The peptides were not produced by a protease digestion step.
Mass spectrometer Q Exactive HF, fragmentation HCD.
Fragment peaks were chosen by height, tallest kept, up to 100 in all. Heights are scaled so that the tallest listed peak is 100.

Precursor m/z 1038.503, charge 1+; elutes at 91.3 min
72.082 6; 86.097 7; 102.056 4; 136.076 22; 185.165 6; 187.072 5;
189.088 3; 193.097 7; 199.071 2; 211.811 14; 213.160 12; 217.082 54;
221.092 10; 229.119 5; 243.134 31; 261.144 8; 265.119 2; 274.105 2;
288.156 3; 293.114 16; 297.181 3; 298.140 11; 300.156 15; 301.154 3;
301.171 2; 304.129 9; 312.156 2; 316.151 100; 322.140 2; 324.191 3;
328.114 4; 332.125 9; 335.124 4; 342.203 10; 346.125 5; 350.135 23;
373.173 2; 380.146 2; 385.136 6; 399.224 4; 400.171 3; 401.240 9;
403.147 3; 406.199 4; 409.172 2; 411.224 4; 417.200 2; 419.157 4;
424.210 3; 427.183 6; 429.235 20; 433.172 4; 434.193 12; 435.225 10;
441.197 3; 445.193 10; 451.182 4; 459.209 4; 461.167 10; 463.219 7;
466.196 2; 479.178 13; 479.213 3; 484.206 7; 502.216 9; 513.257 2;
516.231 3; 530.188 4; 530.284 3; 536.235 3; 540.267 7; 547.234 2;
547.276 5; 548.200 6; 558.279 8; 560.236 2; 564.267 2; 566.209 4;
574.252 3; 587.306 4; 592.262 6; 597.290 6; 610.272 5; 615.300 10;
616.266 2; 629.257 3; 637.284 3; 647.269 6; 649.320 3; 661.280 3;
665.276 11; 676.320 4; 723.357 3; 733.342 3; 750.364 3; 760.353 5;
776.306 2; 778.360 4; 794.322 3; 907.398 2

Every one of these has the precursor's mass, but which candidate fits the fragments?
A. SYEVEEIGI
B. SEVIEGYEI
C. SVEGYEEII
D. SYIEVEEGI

Candidate B.

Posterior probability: 0.99
Matched peaks: b3+ = 316.151 | b2+ = 217.082 | y2-H2O+ = 243.134 | internal EGY = 350.135 | Imm-Y = 136.076 | b4+ = 429.235 | internal IEG = 300.156 | internal EGYE = 479.178 | b6+ = 615.300 | internal EVI = 342.203 | internal EGY-H2O = 332.125 | a4+ = 401.240 | y2+ = 261.144 | b5+ = 558.279 | b5-H2O+ = 540.267 | Imm-L/I = 86.097 | y4-H2O+ = 463.219 | y5-H2O+ = 592.262 | Imm-V = 72.082 | b6-H2O+ = 597.290 | b7-H2O+ = 760.353 | y5+ = 610.272 | b4-H2O+ = 411.224 | a6+ = 587.306 | Imm-E = 102.056 | internal VIEG = 399.224 | b7+ = 778.360 | y3-H2O+ = 406.199 | a5+ = 530.284 | y6+ = 723.357 | a2+ = 189.088 | a3+ = 288.156 | y3+ = 424.210 | a7+ = 750.364 | internal EVI-H2O = 324.191 | b8+ = 907.398